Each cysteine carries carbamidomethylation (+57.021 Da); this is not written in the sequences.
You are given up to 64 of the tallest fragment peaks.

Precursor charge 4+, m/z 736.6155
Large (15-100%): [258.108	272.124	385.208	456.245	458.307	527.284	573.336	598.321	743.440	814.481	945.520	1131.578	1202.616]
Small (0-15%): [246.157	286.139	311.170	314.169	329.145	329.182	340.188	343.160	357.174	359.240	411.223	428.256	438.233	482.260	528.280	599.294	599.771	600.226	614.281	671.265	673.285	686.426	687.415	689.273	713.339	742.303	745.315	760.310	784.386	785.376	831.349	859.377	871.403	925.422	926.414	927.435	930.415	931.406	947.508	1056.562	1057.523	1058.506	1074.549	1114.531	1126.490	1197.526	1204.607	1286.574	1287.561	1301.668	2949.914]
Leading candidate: AAELAAADASGESAAVAGEVAGEMAGLDVLAR, 99%
Mods: none; Molecular formula: C122H203N35O47S; Calculated mass: 2942.4291 Da; Mass error: +1.3 ppm; Cleavages seen: 21 of 31; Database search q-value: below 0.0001; Protein: prephenate dehydratase (SMACR_12089, A0A8S8ZTI3); Precursor neutral mass: 2942.433 Da; Order taken from the database: A1-E3, G11-A15, V16-E19, A31-R32
Peak annotations: y7 743.440 | y8 814.481 | y11 1131.578 | y5 573.336 | y9 945.520 | y12 1202.616 | b5 456.245 | y4 458.307 | b3 272.124 | AAD internal 258.108 | b6 527.284 | b4 385.208 | b7 598.321 | VAGE internal 357.174 | y2 246.157 | y3 359.240 | y10 1074.549 | GEV internal 286.139 | b8 713.339 | y6 686.426 | b13-H2O 1126.490 | b9 784.386 | y10-NH3 1057.523 | b15 1286.574 | b10 871.403 | AAAD internal 329.145 | AEL internal 314.169 | SAAV internal 329.182 | b14-H2O 1197.526 | y13 1301.668 | y10-H2O 1056.562 | b5-H2O 438.233

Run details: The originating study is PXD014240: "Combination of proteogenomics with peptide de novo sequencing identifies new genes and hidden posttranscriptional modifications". Organism of origin: Sordaria macrospora. Conditions of this sample: strain: R19027 (wild type); genotype: wild type; genome: PRJNA391581; material: mycelium; time: 7 days; medium: BMM liquid medium; method: trypsin digestion, pH 8. The protease here was trypsin.